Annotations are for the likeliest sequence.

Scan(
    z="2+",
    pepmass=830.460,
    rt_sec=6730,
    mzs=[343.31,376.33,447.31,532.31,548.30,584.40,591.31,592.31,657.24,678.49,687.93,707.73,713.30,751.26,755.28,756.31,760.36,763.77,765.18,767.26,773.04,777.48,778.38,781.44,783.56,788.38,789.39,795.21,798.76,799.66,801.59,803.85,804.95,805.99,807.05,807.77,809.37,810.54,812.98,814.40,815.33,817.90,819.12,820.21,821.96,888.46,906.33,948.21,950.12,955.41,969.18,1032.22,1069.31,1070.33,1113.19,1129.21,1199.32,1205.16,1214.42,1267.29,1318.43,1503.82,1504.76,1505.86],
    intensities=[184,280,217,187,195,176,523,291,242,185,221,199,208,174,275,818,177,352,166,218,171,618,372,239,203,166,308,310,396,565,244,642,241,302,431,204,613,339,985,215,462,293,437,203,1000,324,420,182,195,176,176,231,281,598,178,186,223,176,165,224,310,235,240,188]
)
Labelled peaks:
591.31: y5
819.12: y7
584.40: b3
713.30: b4
1069.31: b7
820.21: y7 isotope
Proposed sequence: (+229.16)-LLQEQLDEISSR
Confidence: 0.90
Elemental formula: C68[13C]4H123N18[15N]O25
Calculated monoisotopic mass: 1658.9042 Da
Matched intensity: 9%
Cleavages seen: 4 of 11
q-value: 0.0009
Observed mass: 1658.905 Da

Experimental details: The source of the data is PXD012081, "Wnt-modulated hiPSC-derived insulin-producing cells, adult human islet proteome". The sample analysed here came from Homo sapiens. Recorded for this sample: run type: fraction series; material: hiPSC-derived pancreatic endocrine cells and adult pancreatic islets (mixed in TMT pool); extract: basic pH reversed-phase peptide fraction. Digested with trypsin. Which instrument and fragmentation? Orbitrap Fusion and CID. Low-resolution MS/MS; allow 0.5 m/z on fragment masses.